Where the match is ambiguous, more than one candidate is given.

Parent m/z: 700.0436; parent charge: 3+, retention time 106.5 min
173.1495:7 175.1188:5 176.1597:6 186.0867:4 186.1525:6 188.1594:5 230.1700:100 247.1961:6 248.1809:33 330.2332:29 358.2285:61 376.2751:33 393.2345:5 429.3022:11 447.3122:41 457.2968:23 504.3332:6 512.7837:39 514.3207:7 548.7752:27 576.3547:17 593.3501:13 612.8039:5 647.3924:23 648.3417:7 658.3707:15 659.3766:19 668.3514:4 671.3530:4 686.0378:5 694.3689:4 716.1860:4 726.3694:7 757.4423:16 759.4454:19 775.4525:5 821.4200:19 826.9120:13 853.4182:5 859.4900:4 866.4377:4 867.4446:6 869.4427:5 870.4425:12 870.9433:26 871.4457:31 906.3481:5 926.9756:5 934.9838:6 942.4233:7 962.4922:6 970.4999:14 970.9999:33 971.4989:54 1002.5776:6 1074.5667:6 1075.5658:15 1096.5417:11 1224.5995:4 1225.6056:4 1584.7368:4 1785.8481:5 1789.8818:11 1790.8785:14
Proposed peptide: [TMT6plex]-QVGSGVTTDQVQAEAK[TMT6plex] plus a sodium ion in place of a proton (+21.982 Da), site not determined
Estimated probability: 90%
Neutral mass: 2097.109 Da
Ions assigned: y1+ +K[TMT6plex] = 376.2751; y2+ +A = 447.3122; y3+ +E = 576.3547; y4+ +A = 647.3924; y5+ +Q = 775.4525; y7+ +QV = 1002.5776; y14++ = 821.4200; y15++ +V = 870.9433; b1+ +[TMT6plex]-Q = 358.2285; b2+ +V = 457.2968; b3+ +G = 514.3207; b5+ +SG = 658.3707; b6+ +V = 757.4423; b9+ +TTD[Cation:Na] = 1096.5417; b10+ +Q = 1224.5995; a1+ = 330.2332; a2+ = 429.3022; precursor-NH3+++ = 694.3689; intact tag = 230.1700; y15++ 13C = 871.4457; b10+ 13C = 1225.6056

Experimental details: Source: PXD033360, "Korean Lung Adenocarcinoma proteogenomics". Sample from Homo sapiens. Sample conditions: material: lung tissue; clinical group: never-smoker lung adenocarcinoma without EGFR or ALK alteration; extract: tryptic peptides, high-pH reversed-phase fraction, global proteome; fraction: 3. The protein sample was treated with trypsin for digestion. Instrument: Q Exactive; fragmentation: HCD.